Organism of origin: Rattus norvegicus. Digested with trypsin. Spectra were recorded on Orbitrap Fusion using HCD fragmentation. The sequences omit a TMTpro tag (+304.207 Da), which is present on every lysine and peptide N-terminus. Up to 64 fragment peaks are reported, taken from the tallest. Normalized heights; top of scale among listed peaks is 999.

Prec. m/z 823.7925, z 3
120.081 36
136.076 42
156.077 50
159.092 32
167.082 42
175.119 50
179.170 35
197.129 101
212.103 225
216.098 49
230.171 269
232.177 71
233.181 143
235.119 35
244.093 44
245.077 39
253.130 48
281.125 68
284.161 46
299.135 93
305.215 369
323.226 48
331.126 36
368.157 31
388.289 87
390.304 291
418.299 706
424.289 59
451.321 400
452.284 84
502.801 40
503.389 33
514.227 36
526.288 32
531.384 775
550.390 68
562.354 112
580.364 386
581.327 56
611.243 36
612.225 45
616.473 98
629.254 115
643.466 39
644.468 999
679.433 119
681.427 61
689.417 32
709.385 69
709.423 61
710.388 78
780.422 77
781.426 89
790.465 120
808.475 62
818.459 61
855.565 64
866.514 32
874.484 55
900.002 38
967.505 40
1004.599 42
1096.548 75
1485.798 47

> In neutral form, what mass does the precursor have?
2468.356 Da = 3 × (m/z − 1.00728).

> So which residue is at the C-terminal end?
Lysine, K.

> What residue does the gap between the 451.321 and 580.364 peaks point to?
The gap is 129.043, which matches glutamate (E), residue mass 129.043.

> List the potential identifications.
ILLPNSSQDELM[+15.9949]EVEK - highly likely

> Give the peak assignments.
- 212.103: internal PN
- 216.098: internal SQ
- 244.093: internal QD
- 245.077: internal DE
- 281.125: internal PNS-H2O
- 299.135: internal PNS
- 305.215: whole tag
- 331.126: internal SQD
- 390.304: a1
- 418.299: b1
- 451.321: y1
- 503.389: a2
- 514.227: internal PNSSQ
- 526.288: y6-NH3^2+
- 531.384: b2
- 562.354: y2-H2O
- 580.364: y2
- 616.473: a3
- 629.254: internal PNSSQD
- 644.468: b3
- 679.433: y3
- 790.465: y4-H2O
- 808.475: y4
- 855.565: b5
- 1004.599: y6-CH4SO

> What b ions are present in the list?
b1, b2, b3 and b5.

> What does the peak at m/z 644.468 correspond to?
m/z 644.468 corresponds to b3, i.e. the first 3 residues (ILL), charge 1+.

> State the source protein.
Serine/arginine repetitive matrix 2 (Srrm2, A0A8I6A2Y2), residues 1190 to 1205.